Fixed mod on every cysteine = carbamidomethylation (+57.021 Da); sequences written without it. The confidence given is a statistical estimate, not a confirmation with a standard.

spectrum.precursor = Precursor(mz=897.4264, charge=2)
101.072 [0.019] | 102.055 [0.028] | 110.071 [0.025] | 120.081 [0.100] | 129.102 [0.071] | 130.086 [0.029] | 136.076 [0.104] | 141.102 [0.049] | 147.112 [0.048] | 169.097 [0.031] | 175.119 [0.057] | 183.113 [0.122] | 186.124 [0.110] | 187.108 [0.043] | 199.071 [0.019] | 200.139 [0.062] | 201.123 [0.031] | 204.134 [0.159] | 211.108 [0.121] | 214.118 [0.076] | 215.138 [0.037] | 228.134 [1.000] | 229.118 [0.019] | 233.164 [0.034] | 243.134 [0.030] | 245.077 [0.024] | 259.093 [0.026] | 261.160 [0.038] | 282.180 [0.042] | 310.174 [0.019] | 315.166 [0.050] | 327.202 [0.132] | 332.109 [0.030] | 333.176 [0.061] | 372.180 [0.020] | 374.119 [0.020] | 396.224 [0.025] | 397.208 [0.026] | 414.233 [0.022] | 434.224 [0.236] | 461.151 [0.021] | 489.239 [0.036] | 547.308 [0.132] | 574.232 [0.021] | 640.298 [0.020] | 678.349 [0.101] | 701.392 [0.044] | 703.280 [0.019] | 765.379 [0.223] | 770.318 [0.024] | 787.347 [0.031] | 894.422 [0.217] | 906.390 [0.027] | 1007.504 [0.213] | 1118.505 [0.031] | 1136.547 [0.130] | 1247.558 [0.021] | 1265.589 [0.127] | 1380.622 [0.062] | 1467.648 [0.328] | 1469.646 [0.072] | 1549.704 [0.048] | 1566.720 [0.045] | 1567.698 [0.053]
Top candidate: LNVSDEELESMLTEGK [0.99]
Molecular formula: C74H124N18O31S
Monoisotopic mass: 1792.8401 Da
Intensity explained: 80%
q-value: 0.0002
Taxon: Danio rerio
Order not shown by the fragments: L1-N2
Fragment annotation:
101.072 [0.019] none | 102.055 [0.028] imm(E) | 110.071 [0.025] none | 120.081 [0.100] none | 129.102 [0.071] y1-H2O+ | 130.086 [0.029] y1-NH3+ | 136.076 [0.104] none | 141.102 [0.049] none | 147.112 [0.048] y1+ | 169.097 [0.031] none | 175.119 [0.057] none | 183.113 [0.122] none | 186.124 [0.110] y2-H2O+ | 187.108 [0.043] y2-NH3+ | 199.071 [0.019] none | 200.139 [0.062] a2+ | 201.123 [0.031] none | 204.134 [0.159] y2+ | 211.108 [0.121] b2-NH3+ | 214.118 [0.076] int. NV | 215.138 [0.037] int. LT | 228.134 [1.000] b2+ | 229.118 [0.019] none | 233.164 [0.034] none | 243.134 [0.030] int. EL | 245.077 [0.024] int. DE | 259.093 [0.026] int. EE | 261.160 [0.038] none | 282.180 [0.042] none | 310.174 [0.019] b3-NH3+ | 315.166 [0.050] y3-H2O+ | 327.202 [0.132] b3+ | 332.109 [0.030] int. SDE | 333.176 [0.061] y3+ | 372.180 [0.020] none | 374.119 [0.020] int. DEE | 396.224 [0.025] b4-H2O+ | 397.208 [0.026] b4-NH3+ | 414.233 [0.022] b4+ | 434.224 [0.236] y4+ | 461.151 [0.021] int. SDEE | 489.239 [0.036] none | 547.308 [0.132] y5+ | 574.232 [0.021] none | 640.298 [0.020] b6-H2O+ | 678.349 [0.101] y6+ | 701.392 [0.044] none | 703.280 [0.019] none | 765.379 [0.223] y7+ | 770.318 [0.024] b7-NH3+ | 787.347 [0.031] b7+ | 894.422 [0.217] y8+ | 906.390 [0.027] none | 1007.504 [0.213] y9+ | 1118.505 [0.031] none | 1136.547 [0.130] y10+ | 1247.558 [0.021] none | 1265.589 [0.127] y11+ | 1380.622 [0.062] y12+ | 1467.648 [0.328] y13+ | 1469.646 [0.072] none | 1549.704 [0.048] y14-NH3+ | 1566.720 [0.045] y14+ | 1567.698 [0.053] none

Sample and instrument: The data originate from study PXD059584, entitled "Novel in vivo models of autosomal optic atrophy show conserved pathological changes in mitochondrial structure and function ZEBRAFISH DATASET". The sample analysed here came from Danio rerio. Conditions of this sample: material: larval heads. The protease used was trypsin. The mass spectrometer used for acquisition was Q Exactive. Where isotope peaks gave a fragment's charge, it was converted to its singly charged m/z.